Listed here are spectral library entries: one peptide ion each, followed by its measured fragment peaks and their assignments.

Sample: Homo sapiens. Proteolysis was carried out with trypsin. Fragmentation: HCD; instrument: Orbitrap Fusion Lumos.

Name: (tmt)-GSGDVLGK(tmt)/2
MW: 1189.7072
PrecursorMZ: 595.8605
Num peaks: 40
110.071 182
120.081 189
173.150 75
175.118 87
175.156 60
178.329 162
186.153 59
188.160 61
230.170 805 tag ion
274.187 69
287.193 148 b(1)+
346.228 66 a(2)+
374.226 71 b(2)+
376.277 236 y(1)+
433.298 383 y(2)+
450.255 67
474.285 57
521.294 130
546.273 999 b(4)+
546.380 288 y(3)+
563.876 457
586.857 191 precursor-H2O++
617.351 62 a(5)+
645.339 327 b(5)+
645.450 444 y(4)+
668.361 66
730.434 77 a(6)+
758.424 292 b(6)+
815.454 149 b(7)+
817.497 104 y(6)+
833.456 145
904.527 94 y(7)+
961.548 304
1015.579 81
1016.570 134
1018.579 100
1032.588 117
1033.588 678
1034.588 776
1035.596 968
Probability: 99%

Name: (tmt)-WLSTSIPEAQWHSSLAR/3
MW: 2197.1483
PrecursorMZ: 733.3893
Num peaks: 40
110.071 305 imm(H)
120.081 453
136.075 326
159.091 218 imm(W)
175.119 401 y(1)+
178.329 999
199.108 201 int(PE-CO)
227.103 263 int(PE)
230.170 826 tag ion
234.123 174
263.101 140
272.172 774
298.141 140 int(PEA)
376.275 193
416.252 166 b(1)+
448.803 124
529.334 204 b(2)+
533.305 340 y(5)+
616.354 135 b(3)+
641.324 113 y(11)++
653.341 104 y(6)-NH3+
670.365 395 y(6)+
699.400 166 b(4)-H2O+
717.418 206 b(4)+
718.406 104
768.422 107
786.435 504 b(5)-H2O+
804.444 966 b(5)+
805.435 152
856.439 336 y(7)+
875.442 109
889.531 133 a(6)+
899.523 138 b(6)-H2O+
917.528 413 b(6)+
963.504 329
968.481 113 b(15)-NH3++
984.495 249 y(8)+
1055.535 232 y(9)+
1184.566 145 y(10)+
1281.633 715 y(11)+
Probability: 99%

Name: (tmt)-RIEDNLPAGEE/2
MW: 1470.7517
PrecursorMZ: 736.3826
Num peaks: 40
141.102 145 int(PA-CO)
148.060 186 y(1)+
159.076 84 int(GE-CO)
169.097 203 int(PA)
178.326 123
187.071 98 int(GE)
226.118 200 int(PAG)
241.081 81
259.092 185 y(2)-H2O+
327.166 112
336.224 87
355.162 295 int(PAGE)
372.216 581
386.271 102 b(1)+
420.725 108 b(5)-NH3++
429.237 561 b(5)++
471.782 769
485.779 479 b(6)++
502.214 530 y(5)+
512.312 92
520.308 79
534.306 398 b(7)++
569.824 342 b(8)++
598.335 314 b(9)++
628.399 110 b(3)+
648.859 152
662.856 267 b(10)++
671.858 72
726.397 117 b(4)-NH3+
727.870 68 precursor-NH3++
743.423 585 b(4)+
840.439 295 b(5)-NH3+
857.465 738 b(5)+
925.528 89
942.553 999 a(6)+
953.521 182 b(6)-NH3+
970.548 539 b(6)+
1110.642 209 a(8)+
1138.640 105 b(8)+
1195.659 104 b(9)+
Probability: 99%

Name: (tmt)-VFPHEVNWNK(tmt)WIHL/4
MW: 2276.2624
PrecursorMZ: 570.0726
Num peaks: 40
110.072 752 imm(H)
120.081 191 imm(F)
136.076 201
159.092 357 imm(W)
178.323 197
216.098 93
223.156 99
230.171 450 tag ion
251.151 220 y(2)-H2O+
269.161 741 y(2)+
329.240 156 b(1)+
341.716 292
355.714 512 b(4)++
376.277 214
406.238 124
420.236 722 b(5)++
469.769 241 b(6)++
472.310 72 int(NK(tmt))
476.308 999 b(2)+
526.791 381 b(7)++
564.652 72
564.982 214
573.360 243 b(3)+
605.833 89
617.677 129
623.351 206
627.009 93
632.683 187 b(11)+++
658.388 142 int(WNK(tmt))
661.371 85
670.377 190 y(8)++
676.854 85 b(9)++
710.417 159 b(4)+
719.379 97
719.911 111 y(9)++
772.432 115 int(NWNK(tmt))
784.429 85 y(10)++
958.514 116
1057.567 74
1071.592 77
Probability: 99%

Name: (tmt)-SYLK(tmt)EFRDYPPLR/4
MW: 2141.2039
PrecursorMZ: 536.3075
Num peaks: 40
110.071 239
120.080 260 imm(F)
136.075 481 imm(Y)
175.118 609 y(1)+
178.330 353
230.169 999 tag ion
235.143 231
358.228 243
359.238 256
376.275 448
385.255 148 y(3)+
394.256 173
471.312 249
475.809 145 b(4)++
479.811 433
482.309 222 y(4)+
499.953 440 b(8)+++
506.308 486
526.328 168
528.335 274
532.288 582 y(8)++
540.329 626 b(5)++
554.309 302 b(9)+++
576.343 148
586.660 236 b(10)+++
619.010 218 b(11)+++
629.383 135
635.352 287
645.370 243 y(5)+
656.700 198 b(12)+++
657.374 577
662.376 353
662.703 496
663.037 705
728.416 211
729.408 153
740.912 299 b(8)-NH3++
760.391 201
764.397 145
804.481 505
Probability: 99%

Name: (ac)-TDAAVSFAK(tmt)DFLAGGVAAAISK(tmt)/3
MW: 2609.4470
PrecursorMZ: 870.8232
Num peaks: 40
120.081 62 imm(F)
178.327 94
230.170 203 tag ion
241.082 150 b(2)-H2O+
302.135 119 a(3)+
330.130 763 b(3)+
376.276 492 y(1)+
401.167 999 b(4)+
447.313 70
463.308 794 y(2)+
500.235 330 b(5)+
544.329 68 int(AK(tmt)D)
569.257 140 b(6)-H2O+
576.391 508 y(3)+
587.267 100 b(6)+
647.429 439 y(4)+
663.402 100 int(SFAK(tmt))
691.397 104 int(FAK(tmt)D)
716.325 87 b(7)-H2O+
718.466 383 y(5)+
778.429 171
789.502 429 y(6)+
804.479 71
877.498 67
897.501 89
925.497 125
939.566 66
945.591 70 y(8)+
1002.613 166 y(9)+
1038.580 108
1056.114 77 y(17)++
1056.615 133 y(10)-NH3+
1073.645 146 y(10)+
1109.619 107
1162.627 80 b(9)+
1223.658 89
1277.653 129 b(10)+
1322.723 72
1424.719 86 b(11)+
1537.805 59 b(12)+
Probability: 99%